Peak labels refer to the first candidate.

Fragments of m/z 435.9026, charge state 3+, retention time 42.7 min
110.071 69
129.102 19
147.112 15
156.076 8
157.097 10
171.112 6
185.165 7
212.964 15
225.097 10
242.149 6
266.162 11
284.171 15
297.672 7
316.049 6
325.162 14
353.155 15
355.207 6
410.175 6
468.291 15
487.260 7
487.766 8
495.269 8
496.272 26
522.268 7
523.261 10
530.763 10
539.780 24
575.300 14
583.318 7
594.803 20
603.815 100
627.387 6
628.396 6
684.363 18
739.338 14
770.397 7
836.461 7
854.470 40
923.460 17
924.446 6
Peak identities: 147.11 = y1 +K, 284.17 = y2 +H, 355.21 = y3 +A, 468.29 = y4 +L, 583.32 = y5 +D, 684.36 = y6 +T, 854.47 = y8 +GI, 496.27 = y9^2 +H, 539.78 = y10^2 +S, 575.30 = y11^2 +A, 603.82 = y12^2 +G, 157.10 = b2 +VG, 266.16 = y2-H2O, 836.46 = y8-H2O, 487.26 = y9-H2O^2, 594.80 = y12-H2O^2, 129.10 = a2, 171.11 = internal GI, 225.10 = internal SH, 353.16 = internal GASH, 110.07 = imm H, 487.77 = y9-H2O^2 iso1
Suggested sequence: VGASHGITDLAHK, 0.99
Molecular formula: C56H92N18O18
Calculated mass: 1304.6837 Da
Share of listed intensity explained: 74%
Organism: Bos taurus
Order taken from the database: G6-I7

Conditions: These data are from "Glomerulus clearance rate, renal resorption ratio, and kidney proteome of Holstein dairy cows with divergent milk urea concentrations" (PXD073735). The origin of the sample is Bos taurus. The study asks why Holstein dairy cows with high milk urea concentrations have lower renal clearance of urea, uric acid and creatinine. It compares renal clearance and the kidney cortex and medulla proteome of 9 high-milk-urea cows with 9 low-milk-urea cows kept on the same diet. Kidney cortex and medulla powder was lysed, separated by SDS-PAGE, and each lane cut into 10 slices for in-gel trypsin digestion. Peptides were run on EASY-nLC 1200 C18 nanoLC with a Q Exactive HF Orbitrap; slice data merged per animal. Conditions of this sample: strain: German Holstein; material: kidney cortex and medulla; medium: total mixed ration, 15% crude protein. Protease for the digest: trypsin. Spectrometer: Q Exactive HF.